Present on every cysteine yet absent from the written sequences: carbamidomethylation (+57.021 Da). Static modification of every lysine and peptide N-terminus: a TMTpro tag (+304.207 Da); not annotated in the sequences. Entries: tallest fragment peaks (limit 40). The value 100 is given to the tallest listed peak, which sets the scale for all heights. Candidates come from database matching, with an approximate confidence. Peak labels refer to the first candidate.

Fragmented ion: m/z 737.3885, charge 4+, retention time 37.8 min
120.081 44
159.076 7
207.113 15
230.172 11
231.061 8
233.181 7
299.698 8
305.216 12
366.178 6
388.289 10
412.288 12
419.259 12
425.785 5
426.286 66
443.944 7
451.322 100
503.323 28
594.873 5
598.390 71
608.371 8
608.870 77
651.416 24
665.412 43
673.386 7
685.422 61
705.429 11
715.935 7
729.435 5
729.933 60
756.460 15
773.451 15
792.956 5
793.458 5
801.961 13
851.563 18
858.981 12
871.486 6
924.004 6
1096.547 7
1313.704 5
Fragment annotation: 451.32 (y1 +K), 598.39 (y2 +F), 299.70 (y2^2+), 685.42 (y3 +S), 756.46 (y4 +A), 871.49 (y5 +D), 419.26 (b1 +N), 851.56 (b2 +K), 426.29 (b2^2+), 503.32 (b4^2+ +PG), 608.87 (b6^2+ +PN), 665.41 (b7^2+ +I), 729.93 (b8^2+ +E), 773.45 (b9^2+ +S), 801.96 (b10^2+ +G), 858.98 (b11^2+ +N), 792.96 (b10-18^2+), 159.08 (int AS), 231.06 (int DD), 366.18 (int PGPN), 120.08 (imm(F)), 305.22 (cleaved tag), 793.46 (b10-18^2+ M+1)
Possible sequences:
1) NKPGPNIESGNEDDDASFK	high, 99%
Modified residues: only the fixed ones
Molecular formula: C108[13C]21H203N27[15N]6O44
Calculated mass: 2945.5188 Da
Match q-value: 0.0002
Precursor neutral mass: 2945.525 Da

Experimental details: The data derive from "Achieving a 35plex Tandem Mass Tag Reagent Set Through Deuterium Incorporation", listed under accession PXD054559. Derived from Homo sapiens. Recorded for this sample: material: cells. Proteins were cut into peptides with trypsin. Precursor fragmentation: HCD.